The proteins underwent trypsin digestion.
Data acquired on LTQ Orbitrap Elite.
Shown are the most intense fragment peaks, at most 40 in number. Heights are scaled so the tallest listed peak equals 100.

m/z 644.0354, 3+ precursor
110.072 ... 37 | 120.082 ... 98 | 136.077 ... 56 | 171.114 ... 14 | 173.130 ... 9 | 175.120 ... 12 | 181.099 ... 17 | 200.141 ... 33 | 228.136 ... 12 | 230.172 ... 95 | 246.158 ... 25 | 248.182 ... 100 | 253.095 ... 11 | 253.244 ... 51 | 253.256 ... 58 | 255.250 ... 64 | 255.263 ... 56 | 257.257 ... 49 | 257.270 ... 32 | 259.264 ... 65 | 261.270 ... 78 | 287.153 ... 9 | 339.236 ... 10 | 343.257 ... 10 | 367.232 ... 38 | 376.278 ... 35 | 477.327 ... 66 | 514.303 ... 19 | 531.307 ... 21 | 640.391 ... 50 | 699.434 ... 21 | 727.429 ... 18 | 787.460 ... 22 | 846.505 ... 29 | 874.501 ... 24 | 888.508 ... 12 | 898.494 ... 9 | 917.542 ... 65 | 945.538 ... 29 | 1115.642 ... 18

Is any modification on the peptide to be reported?
Yes, this peptide carries a TMT 6/10/11-plex tag on K14.

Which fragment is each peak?
120.082  immonium F
136.077  immonium Y
200.141  a2
228.136  b2
230.172  cleaved tag
376.278  y1
477.327  y2
531.307  b4
640.391  y3
699.434  a6
727.429  b6
787.460  y4
846.505  a7
874.501  b7
888.508  y5
917.542  a8
945.538  b8

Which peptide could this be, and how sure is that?
NLFRPVFAPTFYTK(tmt)
Confidence: very high
Could also be: none

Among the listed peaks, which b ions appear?
b2, b4, b6, b7 and b8.

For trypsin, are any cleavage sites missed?
Zero.

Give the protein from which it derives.
Protocadherin Fat 4 (MGAL_10B068602, A0A8B6FW24), residues 467 to 480.